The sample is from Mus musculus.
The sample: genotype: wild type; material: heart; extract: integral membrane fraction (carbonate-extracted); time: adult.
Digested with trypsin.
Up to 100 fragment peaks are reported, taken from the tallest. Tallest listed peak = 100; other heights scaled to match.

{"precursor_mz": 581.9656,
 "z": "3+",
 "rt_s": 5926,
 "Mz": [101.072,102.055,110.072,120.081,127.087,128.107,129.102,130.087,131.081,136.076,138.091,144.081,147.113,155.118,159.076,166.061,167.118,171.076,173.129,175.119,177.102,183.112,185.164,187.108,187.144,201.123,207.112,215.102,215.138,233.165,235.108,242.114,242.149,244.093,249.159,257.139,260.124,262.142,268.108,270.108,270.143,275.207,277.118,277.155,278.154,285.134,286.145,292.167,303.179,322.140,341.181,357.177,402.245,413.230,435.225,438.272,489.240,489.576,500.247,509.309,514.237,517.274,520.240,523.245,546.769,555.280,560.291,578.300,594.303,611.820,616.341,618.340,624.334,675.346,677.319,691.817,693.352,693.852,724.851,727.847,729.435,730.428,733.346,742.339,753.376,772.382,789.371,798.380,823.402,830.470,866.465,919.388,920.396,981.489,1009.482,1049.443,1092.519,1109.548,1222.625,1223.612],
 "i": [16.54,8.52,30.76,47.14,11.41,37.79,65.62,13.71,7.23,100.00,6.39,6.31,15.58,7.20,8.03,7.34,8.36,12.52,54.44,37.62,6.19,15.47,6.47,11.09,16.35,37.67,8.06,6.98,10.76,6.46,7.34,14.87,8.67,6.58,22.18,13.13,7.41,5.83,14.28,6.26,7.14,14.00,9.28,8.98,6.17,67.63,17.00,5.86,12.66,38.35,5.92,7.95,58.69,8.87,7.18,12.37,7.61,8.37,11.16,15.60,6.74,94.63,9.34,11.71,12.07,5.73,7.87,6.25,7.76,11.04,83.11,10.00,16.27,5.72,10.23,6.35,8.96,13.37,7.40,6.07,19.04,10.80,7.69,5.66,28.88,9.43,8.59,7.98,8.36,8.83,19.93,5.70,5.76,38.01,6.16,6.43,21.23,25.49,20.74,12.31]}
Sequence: VTSAYLQDIEN[+0.9840]AYKK (0.99)
Calculated monoisotopic mass: 1742.8727 Da
Share of listed intensity explained: 42%
Bond coverage: 12 of 14
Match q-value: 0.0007
Precursor neutral mass: 1742.875 Da
Order taken from the database: V1-T2, S3-A4
Fragment assignments: imm(Q) 101.072, imm(E) 102.055, y1-18 129.102, y1-17 130.087, imm(Y) 136.076, y1 147.113, a2 173.129, b2-18 183.112, b2 201.123, internal TSA-18 242.114, internal TSA 260.124, b3-18 270.143, y2 275.207, internal SAY 322.140, b4-18 341.181, internal LQD 357.177, internal SAYL 435.225, y3 438.272, y4 509.309, internal YLQD 520.240, y9-17^2+ 546.769, y9^2+ 555.280, y10^2+ 611.820, y5 624.334, y11^2+ 693.352, y11^2+ iso1 693.852, y6 753.376, y13^2+ 772.382, y7 866.465, y8 981.489, y9-17 1092.519, y9 1109.548, y10 1222.625